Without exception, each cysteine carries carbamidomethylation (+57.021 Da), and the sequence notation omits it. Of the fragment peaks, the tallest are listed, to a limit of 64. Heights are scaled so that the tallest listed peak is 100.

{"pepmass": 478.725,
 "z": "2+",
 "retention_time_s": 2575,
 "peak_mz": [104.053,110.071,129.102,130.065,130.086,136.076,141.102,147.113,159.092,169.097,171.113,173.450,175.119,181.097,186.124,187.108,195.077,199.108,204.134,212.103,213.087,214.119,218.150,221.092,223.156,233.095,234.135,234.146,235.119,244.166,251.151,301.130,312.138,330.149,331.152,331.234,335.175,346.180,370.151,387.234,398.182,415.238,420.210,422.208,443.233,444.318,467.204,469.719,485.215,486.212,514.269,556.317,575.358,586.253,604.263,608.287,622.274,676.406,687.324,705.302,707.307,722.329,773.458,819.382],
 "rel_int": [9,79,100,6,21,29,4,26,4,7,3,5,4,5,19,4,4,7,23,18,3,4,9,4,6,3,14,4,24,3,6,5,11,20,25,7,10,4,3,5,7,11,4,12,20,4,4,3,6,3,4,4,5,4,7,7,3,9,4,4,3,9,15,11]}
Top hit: HPNWSMGK (almost certain, 99%)
Modifications: none
Molecular formula: C42H61N13O11S
Calculated monoisotopic mass: 955.4334 Da
Share of listed intensity explained: 58%
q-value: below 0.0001
Organism: Fusobacterium nucleatum
Residues the ladder does not order: none
Fragment assignments: imm M 104.053 | imm H 110.071 | y1-H2O 129.102 | y1-NH3 130.086 | y1 147.113 | imm W 159.092 | y2-H2O 186.124 | y2-NH3 187.108 | y2 204.134 | b2 235.119 | b3-H2O 331.152 | y3 335.175 | internal PNW 398.182 | y4 422.208 | parent-H2O^2+ 469.719 | internal PNWS 485.215 | b5-H2O 604.263 | y5 608.287 | b5 622.274 | y6-NH3 705.302 | y6 722.329 | y7 819.382

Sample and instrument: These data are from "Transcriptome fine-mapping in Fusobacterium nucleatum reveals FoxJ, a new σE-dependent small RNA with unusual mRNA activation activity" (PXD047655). The origin of the sample is Fusobacterium nucleatum subsp. nucleatum ATCC 23726. Sample conditions: strain: ATCC 23726; material: cells; genome: NZ_CP028109.1. The protease used was trypsin. Instrument and fragmentation method: Orbitrap Fusion, HCD.